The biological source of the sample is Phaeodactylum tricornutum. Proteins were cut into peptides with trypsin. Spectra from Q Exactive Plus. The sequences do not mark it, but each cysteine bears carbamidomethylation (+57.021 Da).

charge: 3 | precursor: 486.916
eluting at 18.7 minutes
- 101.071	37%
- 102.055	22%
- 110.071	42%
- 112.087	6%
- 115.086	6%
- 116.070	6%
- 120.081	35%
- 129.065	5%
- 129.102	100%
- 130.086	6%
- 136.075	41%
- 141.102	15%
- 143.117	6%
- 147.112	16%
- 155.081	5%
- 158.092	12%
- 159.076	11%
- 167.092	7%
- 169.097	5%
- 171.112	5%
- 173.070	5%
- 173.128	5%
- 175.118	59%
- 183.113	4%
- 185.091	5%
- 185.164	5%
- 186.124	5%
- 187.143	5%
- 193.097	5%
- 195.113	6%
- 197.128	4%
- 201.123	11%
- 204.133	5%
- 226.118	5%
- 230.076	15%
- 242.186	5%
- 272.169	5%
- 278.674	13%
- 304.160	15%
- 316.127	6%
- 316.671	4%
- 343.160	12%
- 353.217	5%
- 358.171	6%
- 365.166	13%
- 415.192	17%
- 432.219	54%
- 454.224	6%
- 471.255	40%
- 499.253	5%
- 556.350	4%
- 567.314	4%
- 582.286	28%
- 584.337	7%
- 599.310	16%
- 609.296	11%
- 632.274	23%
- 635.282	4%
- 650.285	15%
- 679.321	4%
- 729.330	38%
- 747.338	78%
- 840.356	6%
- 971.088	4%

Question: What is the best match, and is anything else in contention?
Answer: IKNDIQPW[+31.9898]QER
Confidence: fairly high

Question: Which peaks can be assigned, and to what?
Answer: 101.071 imm(Q), 102.055 imm(E), 112.087 imm(R-NH3), 158.092 y1-NH3, 175.118 y1, 242.186 b2, 304.160 y2, 343.160 NDI internal, 358.171 KND internal, 365.166 y5-H2O++, 415.192 y3-NH3, 432.219 y3, 454.224 b4-NH3, 471.255 b4, 567.314 b5-NH3, 584.337 b5, 632.274 y4-H2O, 650.285 y4, 729.330 y5-H2O, 747.338 y5

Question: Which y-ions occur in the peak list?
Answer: y1, y2, y3, y4 and y5.

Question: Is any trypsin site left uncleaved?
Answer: The peptide has 1, after K2.